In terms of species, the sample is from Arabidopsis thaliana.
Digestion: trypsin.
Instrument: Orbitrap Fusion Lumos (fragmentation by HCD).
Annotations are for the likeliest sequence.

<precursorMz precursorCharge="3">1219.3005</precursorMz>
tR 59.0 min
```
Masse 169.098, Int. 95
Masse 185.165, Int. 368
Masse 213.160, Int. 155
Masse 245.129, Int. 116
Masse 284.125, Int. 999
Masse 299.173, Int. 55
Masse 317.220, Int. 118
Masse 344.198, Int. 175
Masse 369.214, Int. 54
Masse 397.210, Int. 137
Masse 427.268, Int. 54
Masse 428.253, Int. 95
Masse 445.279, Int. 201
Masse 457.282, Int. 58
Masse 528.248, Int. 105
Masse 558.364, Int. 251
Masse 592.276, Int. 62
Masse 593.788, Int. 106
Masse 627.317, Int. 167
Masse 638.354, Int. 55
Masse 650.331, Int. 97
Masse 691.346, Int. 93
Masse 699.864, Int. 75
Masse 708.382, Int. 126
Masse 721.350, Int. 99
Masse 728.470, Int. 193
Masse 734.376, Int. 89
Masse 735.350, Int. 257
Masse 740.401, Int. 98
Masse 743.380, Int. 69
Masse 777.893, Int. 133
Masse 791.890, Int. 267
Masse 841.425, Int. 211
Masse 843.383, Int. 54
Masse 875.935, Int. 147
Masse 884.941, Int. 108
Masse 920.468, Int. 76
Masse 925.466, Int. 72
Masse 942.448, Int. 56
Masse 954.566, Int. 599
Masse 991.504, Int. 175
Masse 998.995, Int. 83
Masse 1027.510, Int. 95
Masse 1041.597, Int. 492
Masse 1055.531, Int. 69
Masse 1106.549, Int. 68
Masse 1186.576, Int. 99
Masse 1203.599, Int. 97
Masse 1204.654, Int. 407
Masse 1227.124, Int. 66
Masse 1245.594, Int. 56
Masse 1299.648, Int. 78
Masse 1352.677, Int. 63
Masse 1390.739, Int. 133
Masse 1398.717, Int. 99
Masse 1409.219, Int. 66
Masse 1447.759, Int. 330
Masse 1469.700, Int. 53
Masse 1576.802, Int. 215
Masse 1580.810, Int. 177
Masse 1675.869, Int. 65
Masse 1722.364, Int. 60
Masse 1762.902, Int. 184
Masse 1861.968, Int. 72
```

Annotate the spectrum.
y3 = 317.22; y4 = 445.28; y5 = 558.36; y7 = 728.47; y9 = 954.57; y10 = 1041.60; y11 = 1204.65; y12 = 1390.74; y13 = 1447.76; y14 = 1576.80; y15 = 1675.87; y16 = 1762.90; y17 = 1861.97; y22²⁺ = 1227.12; y24²⁺ = 1352.68; y25²⁺ = 1409.22; y28²⁺ = 1580.81; y31²⁺ = 1722.36; b2 = 213.16; b7 = 740.40; b15²⁺ = 841.43; y4-H2O = 427.27; y4-NH3 = 428.25; b13-NH3 = 1398.72; b13-NH3²⁺ = 699.86; b23-NH3²⁺ = 1299.65; a2 = 185.17; internal-PA = 169.10; internal-PF = 245.13; internal-PAD = 284.13; internal-IQG = 299.17; internal-PFV = 344.20; internal-LPAD = 397.21; internal-PFVI = 457.28; internal-PADPF = 528.25; internal-PDEHL = 592.28; internal-PADPFV = 627.32; internal-PEGIIQ = 638.35; internal-PDEHLV = 691.35; internal-PFVINH = 708.38

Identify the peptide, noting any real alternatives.
#1 VLPADPFVINHPDEHLVSVEGWYSPEGIIQGIK, probability 0.99